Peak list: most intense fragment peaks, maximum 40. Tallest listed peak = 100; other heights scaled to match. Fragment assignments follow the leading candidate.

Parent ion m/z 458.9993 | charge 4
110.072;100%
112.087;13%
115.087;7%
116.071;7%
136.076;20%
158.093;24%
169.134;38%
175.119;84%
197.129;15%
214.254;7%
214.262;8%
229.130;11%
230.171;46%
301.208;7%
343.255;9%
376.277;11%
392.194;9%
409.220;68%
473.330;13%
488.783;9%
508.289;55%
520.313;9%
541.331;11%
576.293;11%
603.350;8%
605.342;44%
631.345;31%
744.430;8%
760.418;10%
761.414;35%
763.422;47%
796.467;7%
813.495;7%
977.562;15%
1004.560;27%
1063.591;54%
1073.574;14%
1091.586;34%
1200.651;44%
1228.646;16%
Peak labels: 110.07 [imm. H]; 175.12 [y1+]; 409.22 [y3+]; 508.29 [y4+]; 1063.59 [a7+]; 230.17 [intact tag]; 605.34 [y5+]; 1200.65 [a8+]; 169.13 [internal-PV-CO]; 1091.59 [b7+]; 1004.56 [b6+]; 158.09 [y1-NH3+]; 136.08 [imm. Y]; 1228.65 [b8+]; 197.13 [internal-PV]; 1073.57 [b7-H2O+]; 112.09 [imm. R-NH3]; 229.13 [y2-NH3+]; 541.33 [b3-NH3+]; 392.19 [y3-NH3+]; 301.21 [b1+]
Best match: (+229.16)-ATRPWYSHPVYAR [0.99]
Modified residues: a TMT 6/10/11-plex tag on the N-terminus
Calculated mass: 1831.9685 Da
Error: -0.2 ppm
Explained intensity: 74%
Cleavages seen: 7 of 12
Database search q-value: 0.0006
Taxon: Homo sapiens

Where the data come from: The sample was prepared from Homo sapiens. Sample details: strain: iPSC line with NKX2-1 GFP and SFTPC tdTomato reporters; material: iPSC-derived alveolar epithelial type 2 cells; genotype: doxycycline-inducible KRAS G12D in AAVS1; extract: whole proteome; tmt mix: doxycycline vs vehicle. Digest: trypsin. Spectra from Q Exactive HF-X. The software merged each recognised isotope cluster into one peak at charge 1.